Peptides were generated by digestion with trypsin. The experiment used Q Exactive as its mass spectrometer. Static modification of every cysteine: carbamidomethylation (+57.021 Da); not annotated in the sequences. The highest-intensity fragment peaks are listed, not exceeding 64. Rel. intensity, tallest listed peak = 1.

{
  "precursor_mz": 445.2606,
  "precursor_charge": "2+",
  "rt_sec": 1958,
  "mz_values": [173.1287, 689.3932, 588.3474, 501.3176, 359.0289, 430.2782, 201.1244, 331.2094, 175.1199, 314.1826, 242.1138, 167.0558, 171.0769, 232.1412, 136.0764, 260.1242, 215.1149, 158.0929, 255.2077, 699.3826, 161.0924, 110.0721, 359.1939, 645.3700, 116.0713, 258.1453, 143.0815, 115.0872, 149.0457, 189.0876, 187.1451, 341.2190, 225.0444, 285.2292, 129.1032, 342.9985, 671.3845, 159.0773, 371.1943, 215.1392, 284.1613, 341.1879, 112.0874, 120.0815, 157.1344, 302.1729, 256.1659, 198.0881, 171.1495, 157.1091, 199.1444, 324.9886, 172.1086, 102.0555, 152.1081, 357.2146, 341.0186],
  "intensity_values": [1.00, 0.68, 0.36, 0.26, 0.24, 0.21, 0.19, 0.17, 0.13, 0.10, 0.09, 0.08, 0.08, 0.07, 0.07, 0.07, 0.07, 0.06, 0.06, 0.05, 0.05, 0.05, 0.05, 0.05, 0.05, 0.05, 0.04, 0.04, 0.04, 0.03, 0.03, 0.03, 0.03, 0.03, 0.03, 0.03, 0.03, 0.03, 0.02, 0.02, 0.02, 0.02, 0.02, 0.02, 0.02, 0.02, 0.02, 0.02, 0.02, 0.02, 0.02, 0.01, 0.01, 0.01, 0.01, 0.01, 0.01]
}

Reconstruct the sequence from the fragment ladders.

Precursor m/z 445.2606 at 2+ works out to 888.507 Da neutral mass.

The y ions, taken from the C-terminus, build up from water plus a proton (19.018):
y1 175.1199: +156.1021 = R
y2 232.1412: +57.0213 = G
y3 331.2094: +99.0682 = V
y4 430.2782: +99.0688 = V
y5 501.3176: +71.0394 = A
y6 588.3474: +87.0298 = S
y7 689.3932: +101.0458 = T
Last y ion to whole peptide (MH+): 200.12 = a gap consistent with L/I + S, or T + V

The b series goes from the N-terminus, and its starting value is a proton (1.007):
b2 201.1244: +200.1171 = a gap consistent with L/I + S, or T + V
b3 302.1729: +101.0485 = T

That gives (200.1171 Da)TSAVVGR; these steps do not settle the rest.

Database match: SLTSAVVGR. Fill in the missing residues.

- SL: calculated 200.116, observed 200.1171
Its calculated mass is 888.503 Da, and the precursor gives 888.507.

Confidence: 99%
Ions assigned: y(1)+ +R at 175.1199 | y(2)+ +G at 232.1412 | y(3)+ +V at 331.2094 | y(4)+ +V at 430.2782 | y(5)+ +A at 501.3176 | y(6)+ +S at 588.3474 | y(7)+ +T at 689.3932 | b(2)+ +SL at 201.1244 | b(3)+ +T at 302.1729 | y(1)-H2O+ at 157.1091 | y(1)-NH3+ at 158.0929 | y(2)-NH3+ at 215.1149 | y(3)-NH3+ at 314.1826 | y(7)-H2O+ at 671.3845 | b(3)-H2O+ at 284.1613 | b(4)-H2O+ at 371.1943 | a(2)+ at 173.1287 | internal-SA at 159.0773 | internal-TS-CO at 161.0924 | internal-TS-H2O at 171.0769 | internal-VV-CO at 171.1495 | internal-LT-CO at 187.1451 | internal-TS at 189.0876 | internal-VV at 199.1444 | internal-LT at 215.1392 | internal-TSA-H2O at 242.1138 | internal-VVG at 256.1659 | internal-SAV at 258.1453 | internal-TSA at 260.1242 | internal-SAVV at 357.2146 | internal-TSAV at 359.1939 | imm. R-NH3 at 112.0874